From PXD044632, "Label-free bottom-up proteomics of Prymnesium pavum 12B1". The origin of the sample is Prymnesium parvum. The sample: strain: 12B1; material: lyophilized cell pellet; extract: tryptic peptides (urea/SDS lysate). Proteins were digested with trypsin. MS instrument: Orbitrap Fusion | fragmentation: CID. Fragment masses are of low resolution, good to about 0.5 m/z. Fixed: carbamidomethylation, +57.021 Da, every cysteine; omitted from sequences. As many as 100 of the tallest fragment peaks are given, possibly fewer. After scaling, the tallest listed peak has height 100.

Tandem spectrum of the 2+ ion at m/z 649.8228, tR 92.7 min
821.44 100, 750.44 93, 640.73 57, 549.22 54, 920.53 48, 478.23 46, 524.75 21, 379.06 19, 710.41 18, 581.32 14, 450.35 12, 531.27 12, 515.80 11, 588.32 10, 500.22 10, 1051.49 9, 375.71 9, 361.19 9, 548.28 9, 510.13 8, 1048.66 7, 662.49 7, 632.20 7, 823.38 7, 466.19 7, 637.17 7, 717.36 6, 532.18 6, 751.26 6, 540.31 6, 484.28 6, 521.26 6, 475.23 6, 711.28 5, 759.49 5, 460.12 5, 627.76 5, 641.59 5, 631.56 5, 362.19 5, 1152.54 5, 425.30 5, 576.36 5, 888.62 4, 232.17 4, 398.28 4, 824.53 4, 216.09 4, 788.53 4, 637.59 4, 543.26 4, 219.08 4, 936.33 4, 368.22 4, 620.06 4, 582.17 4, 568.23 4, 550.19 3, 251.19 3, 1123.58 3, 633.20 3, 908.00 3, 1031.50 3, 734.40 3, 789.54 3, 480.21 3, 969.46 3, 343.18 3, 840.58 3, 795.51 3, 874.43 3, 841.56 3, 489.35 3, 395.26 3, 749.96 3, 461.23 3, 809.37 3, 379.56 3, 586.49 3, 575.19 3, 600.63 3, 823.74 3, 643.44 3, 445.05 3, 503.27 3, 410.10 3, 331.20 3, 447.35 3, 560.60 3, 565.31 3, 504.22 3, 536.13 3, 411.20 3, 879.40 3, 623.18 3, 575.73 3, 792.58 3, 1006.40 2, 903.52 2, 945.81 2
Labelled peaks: 425.30 y3, 540.31 y4, 750.44 y6, 375.71 y6^2, 821.44 y7, 920.53 y8, 1048.66 y9, 524.75 y9^2, 251.19 b2, 379.06 b3, 478.23 b4, 549.22 b5, 759.49 b7, 874.43 b8, 1152.54 b10, 903.52 y8-17, 1031.50 y9-17, 515.80 y9-18^2, 361.19 b3-18, 531.27 b5-18, 450.35 a4, 640.73 prec-18^2, 550.19 b5 iso1, 751.26 y6 iso1
Putative peptide: YSQVAPLDMFK
Est. probability: 99%
Modifications: none | Molecular formula: C60H91N13O17S | Share of listed intensity explained: 61% | Neutral mass: 1297.631 Da | Order not fixed by the main ion series: Y1-S2, P6-L7, M9-F10